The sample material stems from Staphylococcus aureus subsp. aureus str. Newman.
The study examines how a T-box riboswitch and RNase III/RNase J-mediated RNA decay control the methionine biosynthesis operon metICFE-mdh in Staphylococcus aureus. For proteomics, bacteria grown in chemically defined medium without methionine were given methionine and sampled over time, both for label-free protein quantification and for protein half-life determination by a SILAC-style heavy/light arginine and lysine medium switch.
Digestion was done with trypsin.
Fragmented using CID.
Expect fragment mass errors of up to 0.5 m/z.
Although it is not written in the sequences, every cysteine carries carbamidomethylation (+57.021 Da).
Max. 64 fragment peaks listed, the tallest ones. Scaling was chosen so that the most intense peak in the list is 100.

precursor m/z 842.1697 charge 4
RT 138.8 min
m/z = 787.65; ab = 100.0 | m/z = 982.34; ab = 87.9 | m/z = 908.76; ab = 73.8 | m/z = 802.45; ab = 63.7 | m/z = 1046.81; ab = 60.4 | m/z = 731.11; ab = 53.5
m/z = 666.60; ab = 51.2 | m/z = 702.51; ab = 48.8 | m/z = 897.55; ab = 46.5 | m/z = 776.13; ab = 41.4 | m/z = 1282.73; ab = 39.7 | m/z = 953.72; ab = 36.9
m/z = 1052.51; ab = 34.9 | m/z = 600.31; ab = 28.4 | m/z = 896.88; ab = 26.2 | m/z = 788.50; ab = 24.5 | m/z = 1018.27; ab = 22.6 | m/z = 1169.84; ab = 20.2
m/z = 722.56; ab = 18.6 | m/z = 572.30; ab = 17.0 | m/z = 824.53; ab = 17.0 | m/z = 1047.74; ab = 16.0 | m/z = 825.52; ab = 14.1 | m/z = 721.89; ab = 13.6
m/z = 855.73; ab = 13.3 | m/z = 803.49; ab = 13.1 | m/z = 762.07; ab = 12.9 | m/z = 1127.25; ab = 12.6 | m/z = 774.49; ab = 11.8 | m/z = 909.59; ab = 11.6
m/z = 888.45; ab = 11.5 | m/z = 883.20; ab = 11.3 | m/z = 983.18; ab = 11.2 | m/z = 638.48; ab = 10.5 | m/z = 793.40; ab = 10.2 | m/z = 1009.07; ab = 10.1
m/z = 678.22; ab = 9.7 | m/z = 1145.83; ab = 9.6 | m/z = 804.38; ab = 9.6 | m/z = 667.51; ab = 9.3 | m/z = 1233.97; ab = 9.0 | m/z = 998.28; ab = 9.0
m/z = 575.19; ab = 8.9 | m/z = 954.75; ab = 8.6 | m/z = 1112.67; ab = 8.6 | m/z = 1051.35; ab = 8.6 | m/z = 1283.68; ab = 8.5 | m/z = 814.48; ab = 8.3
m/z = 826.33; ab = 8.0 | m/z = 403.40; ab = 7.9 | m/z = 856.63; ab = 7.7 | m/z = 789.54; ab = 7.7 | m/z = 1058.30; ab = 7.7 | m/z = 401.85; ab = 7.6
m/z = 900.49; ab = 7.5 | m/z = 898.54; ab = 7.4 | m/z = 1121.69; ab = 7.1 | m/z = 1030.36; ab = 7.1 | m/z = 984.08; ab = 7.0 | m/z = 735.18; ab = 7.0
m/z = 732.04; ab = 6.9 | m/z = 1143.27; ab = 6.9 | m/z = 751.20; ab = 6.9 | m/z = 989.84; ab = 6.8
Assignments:
y3: 403.40
y6: 793.40
y9: 1121.69
y11 2+: 666.60
y12 2+: 731.11
y13 2+: 787.65
y15 2+: 908.76
y16 2+: 982.34
y17 2+: 1046.81
y19 2+: 1169.84
y20 2+: 1233.97
y21 2+: 1282.73
y21 3+: 855.73
b5: 575.19
b8: 802.45
b8 2+: 401.85
b11: 1143.27
b11 2+: 572.30
b13 2+: 702.51
b14 2+: 776.13
b16 2+: 896.88
b17 2+: 953.72
b18 2+: 1018.27
b18-H2O 2+: 1009.07
b8 iso1: 803.49
Best candidate: SHHNVGGLPEDMEFELIEPINTLFKDEVR [0.99]
Elemental formula: C149H229N39O48S
Monoisotopic mass: 3364.6398 Da
Mass error: +2.9 ppm
Share of listed intensity explained: 63%
Cleavages seen: 14 of 28
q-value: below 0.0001
Organism: Staphylococcus aureus
Neutral mass: 3364.650 Da